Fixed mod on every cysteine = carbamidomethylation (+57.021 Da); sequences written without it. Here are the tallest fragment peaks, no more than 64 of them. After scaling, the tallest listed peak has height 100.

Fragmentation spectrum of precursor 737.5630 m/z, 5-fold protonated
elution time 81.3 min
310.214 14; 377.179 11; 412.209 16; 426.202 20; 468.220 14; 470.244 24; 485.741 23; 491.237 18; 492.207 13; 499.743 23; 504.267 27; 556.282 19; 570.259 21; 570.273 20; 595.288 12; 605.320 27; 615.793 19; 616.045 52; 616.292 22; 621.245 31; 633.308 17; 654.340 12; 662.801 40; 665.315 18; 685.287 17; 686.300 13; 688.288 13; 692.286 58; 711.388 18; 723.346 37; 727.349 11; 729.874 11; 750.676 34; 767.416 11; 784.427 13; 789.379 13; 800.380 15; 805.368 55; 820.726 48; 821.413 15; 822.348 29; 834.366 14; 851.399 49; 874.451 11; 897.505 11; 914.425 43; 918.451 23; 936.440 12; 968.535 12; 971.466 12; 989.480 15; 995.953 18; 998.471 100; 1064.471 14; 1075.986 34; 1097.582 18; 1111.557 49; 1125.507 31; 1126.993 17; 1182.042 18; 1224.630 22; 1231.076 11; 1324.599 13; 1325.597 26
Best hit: NELTHGAQFLIPIVCYPMFKPYEIHDEHER [0.99]
Mods: only the fixed ones
Monoisotopic mass: 3682.7701 Da
Share of listed intensity explained: 55%
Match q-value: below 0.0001
Neutral mass: 3682.779 Da
Identified fragments:
mz,ion
310.21,internal PIV
426.20,b8++
468.22,y7++
470.24,internal PIVC
499.74,b9++
504.27,internal PMFK
556.28,b10++
570.26,y4
595.29,b5
633.31,internal PIVCY
662.80,y10++
685.29,y5
723.35,b7
750.68,y17+++
767.42,b14++
800.38,y12++
820.73,y19+++
822.35,y6
834.37,b8-NH3
851.40,b8
914.43,y14++
995.95,y15++
998.47,b9
1064.47,y8
1075.99,y16++
1111.56,b10
1125.51,y17++
1182.04,y18++
1224.63,b11
1324.60,y10

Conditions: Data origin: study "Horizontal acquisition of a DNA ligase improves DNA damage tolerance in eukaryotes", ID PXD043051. The sample material stems from Adineta vaga. Recorded for this sample: material: whole animal soluble protein extract. Proteolysis: trypsin. Acquired on timsTOF Pro.